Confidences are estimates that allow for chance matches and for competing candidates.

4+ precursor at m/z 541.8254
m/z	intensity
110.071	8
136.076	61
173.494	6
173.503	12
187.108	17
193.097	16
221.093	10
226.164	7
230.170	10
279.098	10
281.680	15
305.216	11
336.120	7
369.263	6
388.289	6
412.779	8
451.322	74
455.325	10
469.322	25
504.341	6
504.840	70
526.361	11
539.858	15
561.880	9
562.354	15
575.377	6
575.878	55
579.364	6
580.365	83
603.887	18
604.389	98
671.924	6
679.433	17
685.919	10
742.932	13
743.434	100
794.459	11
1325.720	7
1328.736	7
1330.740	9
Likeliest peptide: [+304.2071]-K[+304.2071]SLAAAGYDVEK[+304.2071]
Chance of being right: 99%
Explained intensity: 80% | Bonds covered: 10 of 11 | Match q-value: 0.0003 | Source protein: Histone H1.1 (H1-1, P43275) | Protein positions: 66-77 | Taxon: Mus musculus | Observed mass: 2163.272 Da
Peak identities: 743.434 [b9^2+] | 604.389 [b7^2+] | 580.365 [y2] | 451.322 [y1] | 504.840 [b4^2+] | 136.076 [Y immonium] | 575.878 [b6^2+] | 469.322 [b3^2+] | 679.433 [y3] | 193.097 [internal GY-28] | 562.354 [y2-18] | 281.680 [y2-18^2+] | 305.216 [cleaved tag] | 794.459 [y4] | 685.919 [b8^2+] | 221.093 [internal GY] | 279.098 [internal YD] | 412.779 [b2^2+] | 336.120 [internal GYD] | 226.164 [y1^2+] | 369.263 [b1^2+]

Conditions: The sample comes from Mus musculus. The protease used was trypsin. MS/MS on Orbitrap Fusion, fragmentation by HCD.